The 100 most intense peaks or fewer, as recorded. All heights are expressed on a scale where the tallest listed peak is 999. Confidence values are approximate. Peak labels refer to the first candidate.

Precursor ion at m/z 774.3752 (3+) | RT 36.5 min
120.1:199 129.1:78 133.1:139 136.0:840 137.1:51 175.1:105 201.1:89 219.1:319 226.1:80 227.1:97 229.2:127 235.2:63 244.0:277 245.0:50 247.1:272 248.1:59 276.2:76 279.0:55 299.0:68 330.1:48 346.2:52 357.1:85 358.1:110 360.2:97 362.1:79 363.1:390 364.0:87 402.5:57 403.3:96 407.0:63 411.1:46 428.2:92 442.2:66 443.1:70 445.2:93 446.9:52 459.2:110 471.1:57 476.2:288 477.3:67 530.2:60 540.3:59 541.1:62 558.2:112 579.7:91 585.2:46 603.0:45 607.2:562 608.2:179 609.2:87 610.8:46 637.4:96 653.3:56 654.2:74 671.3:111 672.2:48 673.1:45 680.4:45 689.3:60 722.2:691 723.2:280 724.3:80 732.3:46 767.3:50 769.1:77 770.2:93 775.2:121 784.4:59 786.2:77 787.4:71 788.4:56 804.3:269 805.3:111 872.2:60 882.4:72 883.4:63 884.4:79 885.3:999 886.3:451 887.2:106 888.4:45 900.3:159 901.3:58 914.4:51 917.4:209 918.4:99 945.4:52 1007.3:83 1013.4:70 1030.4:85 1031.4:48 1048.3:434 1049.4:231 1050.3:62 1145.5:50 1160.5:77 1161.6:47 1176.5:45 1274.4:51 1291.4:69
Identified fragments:
120.1	imm(F)
136.0	imm(Y)
175.1	y1
219.1	a2
229.2	b2-H2O
247.1	b2
276.2	y2
360.2	b3
363.1	y3
364.0	y3 isotope
443.1	y7(2+)
459.2	y4-NH3 or b8(2+)
476.2	y4
477.3	y4 isotope
579.7	y9-H2O(2+)
607.2	y5
608.2	y5 isotope
637.4	b11(2+) or y10-H2O(2+)
671.3	b6-H2O
672.2	b6-H2O isotope
689.3	b6
722.2	y6
723.2	y6 isotope
804.3	b7
805.3	b7 isotope
885.3	y7
886.3	y7 isotope
900.3	b8-NH3
901.3	b8-NH3 isotope
914.4	b15-H2O(2+)
917.4	b8
918.4	b8 isotope
1030.4	b9 or y8-H2O
1048.3	y8
1049.4	y8 isotope
1145.5	b10
1176.5	y9
1274.4	y10-NH3
1291.4	y10
Candidates:
1) FVLSNQDLIDQYYDMLSTR [near certain, 99%]
Modifications: none; Matched intensity: 66%; Cleavages seen: 15 of 18; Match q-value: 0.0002; Residues whose order the peaks leave open: F1-V2, S4-Q6

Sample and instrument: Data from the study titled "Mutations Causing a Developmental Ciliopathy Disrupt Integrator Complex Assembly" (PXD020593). The study covers Drosophila melanogaster and Homo sapiens. Enzyme: trypsin. Acquisition was done on Orbitrap Fusion. The fragment scans are low resolution (about ±0.5 m/z).